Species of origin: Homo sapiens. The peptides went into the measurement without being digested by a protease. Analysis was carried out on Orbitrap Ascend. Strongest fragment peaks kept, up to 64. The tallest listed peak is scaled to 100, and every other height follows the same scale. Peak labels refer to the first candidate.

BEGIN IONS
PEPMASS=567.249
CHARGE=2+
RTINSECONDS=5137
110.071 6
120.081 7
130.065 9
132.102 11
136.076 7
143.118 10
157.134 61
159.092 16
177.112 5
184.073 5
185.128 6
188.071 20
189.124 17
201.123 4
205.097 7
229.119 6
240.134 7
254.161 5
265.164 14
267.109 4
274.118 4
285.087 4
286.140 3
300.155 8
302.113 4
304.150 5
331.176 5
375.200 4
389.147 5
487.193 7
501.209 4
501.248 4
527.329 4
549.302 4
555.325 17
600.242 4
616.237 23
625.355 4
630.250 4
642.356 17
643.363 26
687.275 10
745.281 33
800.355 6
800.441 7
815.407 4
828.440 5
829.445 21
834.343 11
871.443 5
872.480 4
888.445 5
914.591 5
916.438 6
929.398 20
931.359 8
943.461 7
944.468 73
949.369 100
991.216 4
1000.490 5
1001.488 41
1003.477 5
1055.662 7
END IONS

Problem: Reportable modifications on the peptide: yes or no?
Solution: No modification to report.

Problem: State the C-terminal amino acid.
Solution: Tryptophan (W)

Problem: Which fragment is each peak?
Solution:
| m/z | ion |
|---|---|
| 110.071 | imm H |
| 120.081 | imm F |
| 157.134 | a2 |
| 159.092 | imm W |
| 185.128 | b2 |
| 205.097 | y1 |
| 300.155 | b3 |
| 487.193 | DFSH internal |
| 501.209 | FSHE internal |
| 600.242 | y4 |
| 687.275 | y5 |
| 800.355 | b7 |
| 834.343 | y6 |
| 929.398 | b8 |
| 931.359 | y7-H2O |
| 949.369 | y7 |

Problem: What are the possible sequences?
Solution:
1. AIDFSHEEW	firm
Further peaks fit a co-eluting peptide: RPTSISWDGL (2+), giving y1 132.102, y2 189.124, b2 254.161, y3 304.150, b5 555.325, b6 642.356, b7 828.440, b8 943.461, b9 1000.490